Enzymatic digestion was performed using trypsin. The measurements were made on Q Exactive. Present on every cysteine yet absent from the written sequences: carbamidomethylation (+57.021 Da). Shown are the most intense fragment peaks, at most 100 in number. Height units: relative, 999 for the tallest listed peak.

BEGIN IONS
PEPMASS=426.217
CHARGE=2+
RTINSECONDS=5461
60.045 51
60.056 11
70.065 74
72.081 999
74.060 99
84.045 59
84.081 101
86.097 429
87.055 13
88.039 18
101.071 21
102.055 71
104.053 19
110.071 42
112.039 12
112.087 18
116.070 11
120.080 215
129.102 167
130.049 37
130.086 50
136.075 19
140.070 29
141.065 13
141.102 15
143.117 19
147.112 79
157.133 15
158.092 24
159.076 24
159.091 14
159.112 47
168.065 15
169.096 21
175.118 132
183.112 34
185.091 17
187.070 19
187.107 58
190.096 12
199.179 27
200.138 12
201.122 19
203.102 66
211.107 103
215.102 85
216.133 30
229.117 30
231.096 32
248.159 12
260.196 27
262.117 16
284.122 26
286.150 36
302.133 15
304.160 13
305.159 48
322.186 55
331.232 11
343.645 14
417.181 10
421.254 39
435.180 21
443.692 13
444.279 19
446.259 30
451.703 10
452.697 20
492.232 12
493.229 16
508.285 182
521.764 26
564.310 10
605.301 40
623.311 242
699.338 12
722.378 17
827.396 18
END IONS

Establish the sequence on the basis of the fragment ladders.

The precursor at m/z 426.217, charge 2+, has a neutral mass of 850.419 Da.

The y-ion series, read from the C-terminus, with a start of 19.018 (water plus a proton):
y1 175.118: +156.100 = R
y2 322.186: +147.068 = F
y3 421.254: +99.068 = V
y4 508.285: +87.031 = S
y5 623.311: +115.026 = D
y6 722.378: +99.067 = V
From the final y ion to the full peptide (MH+): 129.05 = a gap consistent with E

b ions, from the N-terminus, starting at a proton (1.007):
b1 130.049: +129.042 = a gap consistent with E
b2 229.117: +99.068 = V

Reading, N- to C-terminus: <129.042>VDSVFR (unresolved stretches are given as masses).

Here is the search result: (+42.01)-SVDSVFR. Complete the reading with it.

129.042: (+42.01)-S, 129.043 by calculation
Calculated mass 850.418 Da; observed 850.419 Da.

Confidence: 99%
Assignments:
y1	175.12
y2	322.19
y3	421.25
y4	508.29
y5	623.31
y6	722.38
b1	130.05
b2	229.12
y1-NH3	158.09
y2-NH3	305.16
y5-H2O	605.30
b2-H2O	211.11
a1	102.06
a2	201.12
internal SV-CO	159.11
internal SV-H2O	169.10
internal SV	187.11
internal VD	215.10
internal VDS-H2O	284.12
internal VDS	302.13
Imm-S	60.05
Imm-V	72.08
Imm-D	88.04
Imm-R-NH3	112.09
Imm-F	120.08